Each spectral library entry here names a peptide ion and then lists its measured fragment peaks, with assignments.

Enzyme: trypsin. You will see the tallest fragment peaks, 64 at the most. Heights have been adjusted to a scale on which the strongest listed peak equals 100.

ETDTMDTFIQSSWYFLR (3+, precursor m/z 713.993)
84.053	46	?
86.103	77	?
120.089	46	?
136.081	70	?
159.103	53	?
175.128	31	?
195.089	53	?
217.088	38	?
221.136	31	?
233.176	38	?
274.133	38	?
311.146	25	?
312.223	25	?
319.195	27	?
321.138	25	?
322.155	37	?
328.128	33	?
330.117	31	?
346.128	38	b3
348.126	63	internal-DTM
350.154	31	?
377.197	31	?
411.167	53	?
429.159	53	b4-H2O
435.282	31	y3
506.221	23	?
531.213	23	?
533.281	17	?
550.239	31	?
556.204	17	?
564.184	23	?
598.340	71	y4
613.271	17	?
636.281	25	?
720.244	17	?
759.331	25	?
779.416	31	?
784.409	55	y5
788.329	23	?
797.323	15	?
833.374	15	?
833.458	17	?
871.428	33	y6
871.481	53	?
922.440	15	?
924.423	15	?
958.468	100	y7
1068.520	31	y8-H2O
1086.521	77	y8
1199.625	15	y9
1427.678	15	?
Certainty: 99%